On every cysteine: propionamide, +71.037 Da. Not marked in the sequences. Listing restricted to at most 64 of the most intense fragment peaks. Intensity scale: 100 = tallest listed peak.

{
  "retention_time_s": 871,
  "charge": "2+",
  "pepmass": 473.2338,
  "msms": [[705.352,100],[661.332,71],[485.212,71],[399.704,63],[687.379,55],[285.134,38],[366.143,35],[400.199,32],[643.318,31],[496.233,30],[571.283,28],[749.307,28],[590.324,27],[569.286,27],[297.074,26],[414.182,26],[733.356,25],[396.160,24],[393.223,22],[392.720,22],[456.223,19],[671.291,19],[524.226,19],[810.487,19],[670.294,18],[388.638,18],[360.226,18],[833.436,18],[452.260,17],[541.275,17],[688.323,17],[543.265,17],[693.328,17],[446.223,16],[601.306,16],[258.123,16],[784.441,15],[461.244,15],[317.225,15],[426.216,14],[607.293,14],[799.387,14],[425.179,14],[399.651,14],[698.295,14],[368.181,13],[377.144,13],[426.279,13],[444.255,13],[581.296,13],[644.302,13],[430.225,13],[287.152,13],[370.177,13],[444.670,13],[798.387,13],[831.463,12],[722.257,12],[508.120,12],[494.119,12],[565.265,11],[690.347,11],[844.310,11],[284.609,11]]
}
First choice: FHEAWQK
Certainty: 0.90
Modified residues: none | Molecular formula: C45H60N12O11 | Matched intensity: 28% | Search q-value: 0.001 | Protein: CTP synthase 2 (CTPS2, Q9NRF8) | Protein's organism: Homo sapiens | Precursor neutral mass: 944.453 Da | Order not fixed by the main ion series: Q6-K7
Ion assignments: b2 = 285.134, b3-H2O = 396.160, y6++ = 399.704, b3 = 414.182, y3 = 461.244, b4 = 485.212, internal HEAW = 524.226, y5-H2O = 643.318, y5-NH3 = 644.302, y5 = 661.332, b5 = 671.291, y6 = 798.387

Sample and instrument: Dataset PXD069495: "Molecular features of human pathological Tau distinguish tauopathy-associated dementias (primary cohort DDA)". In terms of species, the sample is from Homo sapiens. The sample: material: cerebral cortex; clinical group: chronic traumatic encephalopathy; extract: sarkosyl-insoluble fraction. The proteins had been digested by trypsin. MS/MS acquired on timsTOF Pro.